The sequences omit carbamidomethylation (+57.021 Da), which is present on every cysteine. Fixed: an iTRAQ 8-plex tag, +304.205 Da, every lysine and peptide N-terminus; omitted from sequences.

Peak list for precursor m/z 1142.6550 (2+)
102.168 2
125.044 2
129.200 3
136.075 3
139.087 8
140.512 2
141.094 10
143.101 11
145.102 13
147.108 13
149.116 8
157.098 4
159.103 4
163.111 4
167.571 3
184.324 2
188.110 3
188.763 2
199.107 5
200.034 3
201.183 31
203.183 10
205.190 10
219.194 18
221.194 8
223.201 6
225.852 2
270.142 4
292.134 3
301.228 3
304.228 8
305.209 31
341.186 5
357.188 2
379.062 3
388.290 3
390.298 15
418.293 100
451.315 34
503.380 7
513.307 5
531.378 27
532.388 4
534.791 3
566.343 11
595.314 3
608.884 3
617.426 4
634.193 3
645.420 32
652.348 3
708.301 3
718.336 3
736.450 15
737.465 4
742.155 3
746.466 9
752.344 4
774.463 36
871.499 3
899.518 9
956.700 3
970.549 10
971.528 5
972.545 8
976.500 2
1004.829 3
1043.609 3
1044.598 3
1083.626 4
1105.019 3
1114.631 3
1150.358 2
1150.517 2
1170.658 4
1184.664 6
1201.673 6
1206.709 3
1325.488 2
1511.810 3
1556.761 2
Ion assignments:
451.315 → y(1) +K
566.343 → y(2) +D
736.450 → y(4) +GL
899.518 → y(5) +Y
970.549 → y(6) +A
1083.626 → y(7) +L
1170.658 → y(8) +S
418.293 → b(1) +I
531.378 → b(2) +I
645.420 → b(3) +N
774.463 → b(4) +E
1043.609 → b(7) +PTA
1114.631 → b(8) +A
1201.673 → b(9) +S
1184.664 → b(9)-17
390.298 → a(1)
503.380 → a(2)
617.426 → a(3)
746.466 → a(4)
199.107 → internal PT
270.142 → internal PTA
136.075 → imm Y
305.209 → whole tag
Candidate: IINEPTAASLAYGLDK
Confidence: 0.99
Runners-up: nothing close
PTMs: only the fixed ones; Calculated mass: 2283.2936 Da; Precursor error: +0.8 ppm; Source protein: Chaperone protein dnaK (dnaK, A0T0H7)

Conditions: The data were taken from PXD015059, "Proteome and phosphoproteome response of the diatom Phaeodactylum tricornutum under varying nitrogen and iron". Organism: Phaeodactylum tricornutum. Conditions of this sample: material: cells. The digestion used trypsin. What were the spectra measured on? LTQ Orbitrap Velos.